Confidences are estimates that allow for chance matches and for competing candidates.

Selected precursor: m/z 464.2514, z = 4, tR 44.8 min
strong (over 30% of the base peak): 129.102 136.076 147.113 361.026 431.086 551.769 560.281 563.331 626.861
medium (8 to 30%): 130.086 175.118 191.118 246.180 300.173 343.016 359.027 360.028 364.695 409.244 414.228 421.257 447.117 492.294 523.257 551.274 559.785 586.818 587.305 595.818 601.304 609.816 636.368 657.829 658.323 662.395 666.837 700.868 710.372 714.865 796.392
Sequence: QDRITRYQ(deam)GVNLYVK (toss-up); or Q(deam)DRITRYQGVNLYVK (toss-up)
The doubt is over which residue is modified.
Protein: Polyadenylate-binding protein 1 (Pabpc1, P29341)
Residues: 285-299
Taxon: Mus musculus
Assignments, taking the likeliest candidate:
imm(Y) 136.08
b9++ 560.28
b9-NH3++ 551.77
y1 147.11
y1-H2O 129.10
b11-NH3++ 658.32
b11++ 666.84
y1-NH3 130.09
y2 246.18
y3 409.24
b9-H2O++ 551.27
b10-NH3++ 601.30
b10++ 609.82
b11-H2O++ 657.83
b12-NH3++ 714.87
y5 636.37
b13-NH3++ 796.39
b8-NH3++ 523.26
y10+++ 414.23

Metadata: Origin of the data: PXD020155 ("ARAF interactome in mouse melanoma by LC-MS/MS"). Sample species: Mus musculus. Digestion was done with trypsin. For these measurements the instrument was Q Exactive HF-X and fragmentation was done by HCD.